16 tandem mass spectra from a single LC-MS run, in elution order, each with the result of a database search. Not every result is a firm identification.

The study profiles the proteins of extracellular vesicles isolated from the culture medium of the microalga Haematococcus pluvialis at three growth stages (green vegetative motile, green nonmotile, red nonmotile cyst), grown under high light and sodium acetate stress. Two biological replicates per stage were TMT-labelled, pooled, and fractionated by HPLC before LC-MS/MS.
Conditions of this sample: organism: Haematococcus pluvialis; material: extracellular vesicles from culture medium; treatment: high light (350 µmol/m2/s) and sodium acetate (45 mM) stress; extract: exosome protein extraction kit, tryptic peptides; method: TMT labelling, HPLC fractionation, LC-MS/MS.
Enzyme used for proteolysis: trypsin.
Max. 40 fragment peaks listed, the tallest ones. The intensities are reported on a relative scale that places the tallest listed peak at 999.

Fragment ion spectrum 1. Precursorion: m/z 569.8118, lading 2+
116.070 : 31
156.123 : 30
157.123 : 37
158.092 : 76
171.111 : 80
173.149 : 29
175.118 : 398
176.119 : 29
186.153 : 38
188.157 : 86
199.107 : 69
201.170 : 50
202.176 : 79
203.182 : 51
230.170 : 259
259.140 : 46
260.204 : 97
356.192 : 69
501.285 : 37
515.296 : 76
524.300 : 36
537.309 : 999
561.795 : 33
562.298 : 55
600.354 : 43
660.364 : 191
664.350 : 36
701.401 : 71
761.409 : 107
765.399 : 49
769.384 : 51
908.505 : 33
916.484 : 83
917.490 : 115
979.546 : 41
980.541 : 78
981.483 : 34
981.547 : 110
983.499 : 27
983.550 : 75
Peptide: [TMT6plex]-M[Oxidation]TSVTPTR picked at isotope +1
Estimated confidence: 99%
Calculated monoisotopic mass: 1136.6062 Da; Share of listed intensity explained: 61%; Neutral mass: 1137.609 Da (M+1 peak); Order taken from the database: S3-V4, P6-T7
Matched peaks:
mz,ion
158.092,y1-NH3+
175.118,y1+
176.119,y1+ isotope
230.170,whole tag
259.140,y2-NH3+
356.192,y3-NH3+
501.285,b3-CH4SO+
537.309,precursor-CH4SO++
600.354,b4-CH4SO+
660.364,y6+
664.350,b4+
701.401,b5-CH4SO+
761.409,y7+
765.399,b5+

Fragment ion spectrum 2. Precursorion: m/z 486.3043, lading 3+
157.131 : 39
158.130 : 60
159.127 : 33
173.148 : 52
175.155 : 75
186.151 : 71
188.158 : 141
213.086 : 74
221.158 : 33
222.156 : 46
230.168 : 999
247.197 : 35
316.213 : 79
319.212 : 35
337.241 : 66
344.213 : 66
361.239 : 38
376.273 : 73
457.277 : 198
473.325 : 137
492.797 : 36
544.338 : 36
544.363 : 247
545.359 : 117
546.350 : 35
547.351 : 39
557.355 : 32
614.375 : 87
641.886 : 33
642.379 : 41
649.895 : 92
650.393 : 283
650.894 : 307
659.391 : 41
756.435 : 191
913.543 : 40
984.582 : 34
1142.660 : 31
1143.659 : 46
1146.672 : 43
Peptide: [TMT6plex]-NK[TMT6plex]PDAPK[TMT6plex]
Estimated confidence: 99%
Calculated monoisotopic mass: 1455.9018 Da; Share of listed intensity explained: 52%; Neutral mass: 1455.891 Da; Order taken from the database: none
Matched peaks:
mz,ion
230.168,whole tag
316.213,a1+
344.213,b1+
376.273,y1+
457.277,b4++
473.325,y2+
492.797,b5++
544.363,y3+
557.355,y6++
659.391,y4+
756.435,y5+
913.543,b4+
984.582,b5+

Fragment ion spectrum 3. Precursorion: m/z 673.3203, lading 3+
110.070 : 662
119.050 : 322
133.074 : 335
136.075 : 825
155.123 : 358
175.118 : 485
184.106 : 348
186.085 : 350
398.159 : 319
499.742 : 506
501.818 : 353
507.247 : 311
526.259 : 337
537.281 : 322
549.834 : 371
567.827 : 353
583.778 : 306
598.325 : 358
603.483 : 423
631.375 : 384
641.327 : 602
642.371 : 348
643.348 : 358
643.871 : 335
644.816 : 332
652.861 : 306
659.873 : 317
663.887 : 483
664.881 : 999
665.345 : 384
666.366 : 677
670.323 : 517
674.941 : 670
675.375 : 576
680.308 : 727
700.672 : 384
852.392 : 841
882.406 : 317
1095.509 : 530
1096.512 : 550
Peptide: [TMT6plex]-GDDYTAAPNVDHTQER
Estimated confidence: 75%
Neutral mass: 2016.939 Da
Matched peaks:
mz,ion
110.070,immonium H
136.075,immonium Y
175.118,y1+
583.778,y10++
670.323,y5+
680.308,b4+
852.392,b6+
1095.509,y9+
1096.512,y9+ isotope

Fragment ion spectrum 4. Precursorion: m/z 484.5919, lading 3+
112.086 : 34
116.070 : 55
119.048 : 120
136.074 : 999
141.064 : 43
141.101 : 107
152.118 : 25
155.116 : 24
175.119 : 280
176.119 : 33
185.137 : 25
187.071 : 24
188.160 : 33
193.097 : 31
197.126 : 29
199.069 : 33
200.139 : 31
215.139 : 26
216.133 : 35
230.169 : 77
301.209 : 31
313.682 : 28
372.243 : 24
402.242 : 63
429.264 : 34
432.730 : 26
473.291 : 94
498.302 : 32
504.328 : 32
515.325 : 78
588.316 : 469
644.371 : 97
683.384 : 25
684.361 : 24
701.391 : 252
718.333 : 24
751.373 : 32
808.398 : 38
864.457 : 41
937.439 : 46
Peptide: unknown
Neutral mass: 1450.754 Da

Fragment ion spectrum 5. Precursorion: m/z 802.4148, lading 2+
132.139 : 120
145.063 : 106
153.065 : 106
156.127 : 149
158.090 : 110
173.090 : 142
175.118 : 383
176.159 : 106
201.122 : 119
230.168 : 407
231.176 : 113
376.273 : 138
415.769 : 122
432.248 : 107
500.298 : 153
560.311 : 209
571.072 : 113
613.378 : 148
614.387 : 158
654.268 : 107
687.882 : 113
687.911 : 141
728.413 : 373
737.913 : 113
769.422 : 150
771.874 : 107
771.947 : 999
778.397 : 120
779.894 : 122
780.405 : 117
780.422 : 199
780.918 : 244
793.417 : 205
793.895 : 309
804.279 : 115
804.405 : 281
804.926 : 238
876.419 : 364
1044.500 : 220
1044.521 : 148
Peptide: [TMT6plex]-AGAALN[Deamidated]GGSDAGSGLR
Estimated confidence: 75%
Neutral mass: 1602.815 Da
Matched peaks:
mz,ion
158.090,y1-NH3+
175.118,y1+
230.168,whole tag
432.248,y4+
500.298,b4+
560.311,y6+
613.378,b5+
728.413,b6+
793.417,precursor-H2O++
793.895,precursor-NH3++
876.419,y10+
1044.521,b10+

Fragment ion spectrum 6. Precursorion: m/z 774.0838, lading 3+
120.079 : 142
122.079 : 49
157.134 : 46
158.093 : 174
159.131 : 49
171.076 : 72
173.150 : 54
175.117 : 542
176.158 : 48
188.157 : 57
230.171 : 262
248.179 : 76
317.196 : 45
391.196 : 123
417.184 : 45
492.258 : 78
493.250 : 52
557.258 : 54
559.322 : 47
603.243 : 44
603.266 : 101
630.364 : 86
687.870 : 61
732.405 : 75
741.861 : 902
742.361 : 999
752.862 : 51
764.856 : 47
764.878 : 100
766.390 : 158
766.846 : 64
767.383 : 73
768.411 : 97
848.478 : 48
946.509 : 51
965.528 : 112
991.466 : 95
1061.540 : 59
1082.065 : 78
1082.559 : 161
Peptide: [TMT6plex]-ASTAATVDDTVVK[TMT6plex]PDSER
Estimated confidence: 70%
Neutral mass: 2319.230 Da
Matched peaks:
mz,ion
158.093,y1-NH3+
175.117,y1+
230.171,whole tag
391.196,y3+
603.266,y5+
630.364,y9++
687.870,y10++
732.405,b6+
768.411,precursor-NH3+++
946.509,b8+
965.528,b15++
1061.540,b9+

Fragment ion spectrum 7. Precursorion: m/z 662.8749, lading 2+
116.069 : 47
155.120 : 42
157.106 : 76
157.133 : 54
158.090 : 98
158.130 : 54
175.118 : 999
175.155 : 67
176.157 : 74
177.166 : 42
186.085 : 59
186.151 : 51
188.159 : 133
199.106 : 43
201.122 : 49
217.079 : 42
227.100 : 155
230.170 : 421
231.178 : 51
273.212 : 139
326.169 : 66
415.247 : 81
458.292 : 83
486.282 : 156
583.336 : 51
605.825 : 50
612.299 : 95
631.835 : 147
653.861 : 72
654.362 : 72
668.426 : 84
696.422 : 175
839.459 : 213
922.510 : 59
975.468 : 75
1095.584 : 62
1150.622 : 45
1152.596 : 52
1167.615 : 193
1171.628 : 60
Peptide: [TMT6plex]-ANAPLPEVER
Estimated confidence: 99%
Calculated monoisotopic mass: 1323.7350 Da; Share of listed intensity explained: 71%; Neutral mass: 1323.735 Da; Order taken from the database: A1-N2, P6-E7, V8-E9
Matched peaks:
mz,ion
157.106,y1-H2O+
158.090,y1-NH3+
175.118,y1+
186.085,internal NA
199.106,internal PE-CO
227.100,internal PE
230.170,whole tag
273.212,a1+
326.169,internal PEV
415.247,b2+
458.292,a3+
486.282,b3+
583.336,b4+
612.299,y5-NH3+
653.861,precursor-H2O++
654.362,precursor-NH3++
668.426,a5+
696.422,b5+
839.459,y7+
922.510,b7+
1150.622,b9+

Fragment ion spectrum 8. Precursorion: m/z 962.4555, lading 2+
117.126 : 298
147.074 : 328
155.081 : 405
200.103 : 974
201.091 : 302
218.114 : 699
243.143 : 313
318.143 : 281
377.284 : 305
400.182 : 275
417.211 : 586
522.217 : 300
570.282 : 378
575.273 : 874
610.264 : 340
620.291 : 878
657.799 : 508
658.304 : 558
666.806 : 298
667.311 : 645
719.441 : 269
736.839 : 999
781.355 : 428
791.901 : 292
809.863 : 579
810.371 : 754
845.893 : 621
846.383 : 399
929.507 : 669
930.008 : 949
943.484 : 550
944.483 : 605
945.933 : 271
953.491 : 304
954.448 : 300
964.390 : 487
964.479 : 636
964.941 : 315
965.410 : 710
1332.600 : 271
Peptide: [TMT6plex]-NISC[Carbamidomethyl]VRGSDDNDSVR picked at isotope +1
Estimated confidence: 35%
Not ruled out: [TMT6plex]-N[Deamidated]ISC[Carbamidomethyl]VRGSDDNDSVR (15%)
The 1 Da shift has two readings: isotope or deamidation.
Neutral mass: 1922.896 Da (M+1 peak)
Matched peaks, taking the likeliest candidate:
mz,ion
658.304,b10-H2O++
667.311,b10++
781.355,y14-H2O++
964.390,y9+

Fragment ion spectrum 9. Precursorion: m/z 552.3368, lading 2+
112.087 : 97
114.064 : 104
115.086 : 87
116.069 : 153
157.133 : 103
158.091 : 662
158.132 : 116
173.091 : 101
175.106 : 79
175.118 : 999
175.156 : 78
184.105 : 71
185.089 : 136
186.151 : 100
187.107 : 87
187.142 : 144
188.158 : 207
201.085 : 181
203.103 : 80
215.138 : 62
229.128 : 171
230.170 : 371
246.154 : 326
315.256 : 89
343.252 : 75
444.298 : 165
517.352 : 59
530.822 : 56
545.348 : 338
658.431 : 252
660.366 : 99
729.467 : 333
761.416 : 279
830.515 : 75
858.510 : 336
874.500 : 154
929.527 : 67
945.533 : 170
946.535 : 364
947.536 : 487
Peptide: [TMT6plex]-LTTIAEAR
Estimated confidence: 99%
Calculated monoisotopic mass: 1102.6549 Da; Share of listed intensity explained: 70%; Neutral mass: 1102.659 Da; Order taken from the database: none
Matched peaks:
mz,ion
112.087,immonium R-NH3
158.091,y1-NH3+
173.091,internal AE-CO
175.106,internal TT-CO
175.118,y1+
185.089,internal TT-H2O
187.142,internal TI-CO
201.085,internal AE
203.103,internal TT
215.138,internal TI
229.128,y2-NH3+
230.170,whole tag
246.154,y2+
315.256,a1+
343.252,b1+
444.298,b2+
517.352,a3+
545.348,b3+
658.431,b4+
660.366,y6+
729.467,b5+
761.416,y7+
830.515,a6+
858.510,b6+

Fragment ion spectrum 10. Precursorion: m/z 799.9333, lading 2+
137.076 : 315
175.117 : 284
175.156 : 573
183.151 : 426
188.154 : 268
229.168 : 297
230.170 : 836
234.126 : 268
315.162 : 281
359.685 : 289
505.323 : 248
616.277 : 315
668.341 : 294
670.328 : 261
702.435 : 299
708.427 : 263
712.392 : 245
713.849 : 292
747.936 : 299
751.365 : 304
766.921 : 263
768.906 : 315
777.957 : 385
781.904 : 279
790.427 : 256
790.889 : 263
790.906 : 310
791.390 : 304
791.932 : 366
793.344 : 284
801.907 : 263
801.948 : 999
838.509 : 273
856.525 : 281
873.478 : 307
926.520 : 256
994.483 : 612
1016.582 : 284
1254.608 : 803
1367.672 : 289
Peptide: [TMT6plex]-LPYGTDESEK[TMT6plex] picked at isotope +2
Estimated confidence: 40%
Neutral mass: 1597.852 Da (M+2 peak)
Matched peaks:
mz,ion
230.170,whole tag
505.323,y2+
790.427,precursor-NH3++
994.483,y7+
1254.608,y9+

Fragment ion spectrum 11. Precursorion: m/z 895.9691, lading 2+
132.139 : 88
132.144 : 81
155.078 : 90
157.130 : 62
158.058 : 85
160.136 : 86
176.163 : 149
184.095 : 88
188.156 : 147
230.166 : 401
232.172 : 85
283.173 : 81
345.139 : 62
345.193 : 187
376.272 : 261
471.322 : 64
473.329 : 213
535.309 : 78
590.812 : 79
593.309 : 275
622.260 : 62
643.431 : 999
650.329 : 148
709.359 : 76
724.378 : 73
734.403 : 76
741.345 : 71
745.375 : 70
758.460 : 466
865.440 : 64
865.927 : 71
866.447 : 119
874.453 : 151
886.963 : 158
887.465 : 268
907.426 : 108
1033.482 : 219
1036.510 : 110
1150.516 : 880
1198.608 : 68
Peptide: [TMT6plex]-DFTPGGNN[Deamidated]GVEPK[TMT6plex]
Estimated confidence: 99%
Calculated monoisotopic mass: 1789.9252 Da; Share of listed intensity explained: 40%; Neutral mass: 1789.924 Da; Order taken from the database: P4-N8, G9-E11
Matched peaks:
mz,ion
230.166,whole tag
345.193,b1+
376.272,y1+
473.329,y2+
590.812,y10-H2O++
593.309,b3+
650.329,y11++
758.460,y5+
886.963,precursor-H2O++
887.465,precursor-NH3++
1033.482,b8+
1198.608,y10+

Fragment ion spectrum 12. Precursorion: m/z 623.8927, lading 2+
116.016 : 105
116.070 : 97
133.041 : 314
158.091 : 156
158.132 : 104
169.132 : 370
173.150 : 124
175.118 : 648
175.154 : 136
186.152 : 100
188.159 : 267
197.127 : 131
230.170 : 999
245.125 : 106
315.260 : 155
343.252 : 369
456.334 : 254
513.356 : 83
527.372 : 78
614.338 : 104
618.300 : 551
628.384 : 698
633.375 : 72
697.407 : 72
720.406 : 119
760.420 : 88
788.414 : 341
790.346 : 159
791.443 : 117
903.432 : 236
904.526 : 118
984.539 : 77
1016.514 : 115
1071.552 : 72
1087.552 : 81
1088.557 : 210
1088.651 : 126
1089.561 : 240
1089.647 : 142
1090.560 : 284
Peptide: [TMT6plex]-LLASEGAK[TMT6plex]
Estimated confidence: 40%
Not ruled out: [TMT6plex]-LLAEQSK[TMT6plex] (15%); [TMT6plex]-LLAEAGSK[TMT6plex] (15%)
More than one peptide fits the precursor and some of the fragments.
Neutral mass: 1245.771 Da
Matched peaks, taking the likeliest candidate:
mz,ion
230.170,whole tag
315.260,a1+
343.252,b1+
456.334,b2+
527.372,b3+
633.375,y4+
720.406,y5+
791.443,y6+
904.526,y7+

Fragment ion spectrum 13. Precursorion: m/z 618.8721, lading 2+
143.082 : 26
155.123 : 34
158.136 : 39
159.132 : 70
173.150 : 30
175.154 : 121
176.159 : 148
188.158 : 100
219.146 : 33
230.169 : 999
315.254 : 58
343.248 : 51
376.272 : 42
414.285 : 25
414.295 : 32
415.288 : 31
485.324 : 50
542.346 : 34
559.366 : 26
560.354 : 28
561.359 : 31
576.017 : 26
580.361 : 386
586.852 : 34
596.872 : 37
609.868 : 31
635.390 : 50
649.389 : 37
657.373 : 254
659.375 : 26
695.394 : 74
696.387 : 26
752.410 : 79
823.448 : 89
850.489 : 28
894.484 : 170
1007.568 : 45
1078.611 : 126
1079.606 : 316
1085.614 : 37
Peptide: [TMT6plex]-LAAGN[Deamidated]GFK[TMT6plex]
Estimated confidence: 99%
Calculated monoisotopic mass: 1235.7280 Da; Share of listed intensity explained: 61%; Neutral mass: 1235.730 Da; Order taken from the database: G6-F7
Matched peaks:
mz,ion
230.169,whole tag
315.254,a1+
343.248,b1+
376.272,y1+
414.295,b2+
485.324,b3+
542.346,b4+
580.361,y3+
609.868,precursor-H2O++
657.373,b5+
695.394,y4+
696.387,b6-H2O+
752.410,y5+
823.448,y6+
894.484,y7+

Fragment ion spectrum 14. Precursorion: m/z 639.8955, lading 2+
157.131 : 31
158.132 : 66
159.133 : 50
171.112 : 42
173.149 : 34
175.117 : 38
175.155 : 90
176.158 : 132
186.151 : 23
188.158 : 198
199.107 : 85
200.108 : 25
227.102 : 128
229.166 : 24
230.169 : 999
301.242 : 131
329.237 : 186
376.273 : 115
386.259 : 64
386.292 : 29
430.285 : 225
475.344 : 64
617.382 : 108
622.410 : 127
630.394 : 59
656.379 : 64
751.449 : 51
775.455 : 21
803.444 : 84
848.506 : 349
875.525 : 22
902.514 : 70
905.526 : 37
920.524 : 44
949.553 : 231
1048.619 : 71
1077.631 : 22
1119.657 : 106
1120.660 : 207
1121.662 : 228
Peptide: [TMT6plex]-VTPEFVK[TMT6plex] picked at isotope +1
Estimated confidence: 99%
Calculated monoisotopic mass: 1276.7797 Da; Share of listed intensity explained: 59%; Neutral mass: 1277.776 Da (M+1 peak); Order taken from the database: none
Matched peaks:
mz,ion
230.169,whole tag
301.242,a1+
329.237,b1+
376.273,y1+
430.285,b2+
475.344,y2+
622.410,y3+
630.394,precursor-H2O++
656.379,b4+
751.449,y4+
775.455,a5+
803.444,b5+
848.506,y5+
902.514,b6+
949.553,y6+

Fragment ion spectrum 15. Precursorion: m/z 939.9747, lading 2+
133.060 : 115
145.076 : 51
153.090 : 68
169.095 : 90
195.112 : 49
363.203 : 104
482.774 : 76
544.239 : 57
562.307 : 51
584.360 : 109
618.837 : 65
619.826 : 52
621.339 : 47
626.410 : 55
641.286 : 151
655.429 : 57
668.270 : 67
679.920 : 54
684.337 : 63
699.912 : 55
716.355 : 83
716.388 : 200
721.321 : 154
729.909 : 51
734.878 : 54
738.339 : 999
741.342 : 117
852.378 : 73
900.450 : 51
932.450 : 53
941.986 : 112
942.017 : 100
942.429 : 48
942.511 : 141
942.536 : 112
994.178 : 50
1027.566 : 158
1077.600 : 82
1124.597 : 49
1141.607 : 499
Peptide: [TMT6plex]-M[Oxidation]PLEPLTNPPPAADGN
Estimated confidence: 90%
Calculated monoisotopic mass: 1877.9396 Da; Share of listed intensity explained: 54%; Neutral mass: 1877.935 Da; Order taken from the database: M1-E4, P5-T7, P11-G15
Matched peaks:
mz,ion
133.060,y1+
169.095,internal PA
195.112,internal PP
363.203,internal PPPA
544.239,y6+
641.286,y7+
716.388,b4+
738.339,y8+
852.378,y9+
1027.566,b7+
1141.607,b8+

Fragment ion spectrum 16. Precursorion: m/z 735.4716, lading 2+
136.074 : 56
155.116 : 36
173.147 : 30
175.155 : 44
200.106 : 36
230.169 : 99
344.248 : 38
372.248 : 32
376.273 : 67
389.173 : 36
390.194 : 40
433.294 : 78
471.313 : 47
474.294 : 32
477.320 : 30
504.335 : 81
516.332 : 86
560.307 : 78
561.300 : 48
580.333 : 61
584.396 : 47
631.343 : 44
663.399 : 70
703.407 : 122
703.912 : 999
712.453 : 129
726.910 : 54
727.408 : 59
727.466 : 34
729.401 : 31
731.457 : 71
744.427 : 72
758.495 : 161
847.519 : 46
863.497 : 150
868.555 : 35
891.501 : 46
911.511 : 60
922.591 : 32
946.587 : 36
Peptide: [TMT6plex]-AAVLQPLATK[TMT6plex]
Estimated confidence: 99%
Calculated monoisotopic mass: 1468.9383 Da; Share of listed intensity explained: 21%; Neutral mass: 1468.929 Da; Order taken from the database: A1-A2, P6-L7
Matched peaks:
mz,ion
230.169,whole tag
344.248,a2+
372.248,b2+
376.273,y1+
471.313,b3+
477.320,y2+
584.396,b4+
712.453,b5+
758.495,y5+
868.555,y6-H2O+
922.591,b7+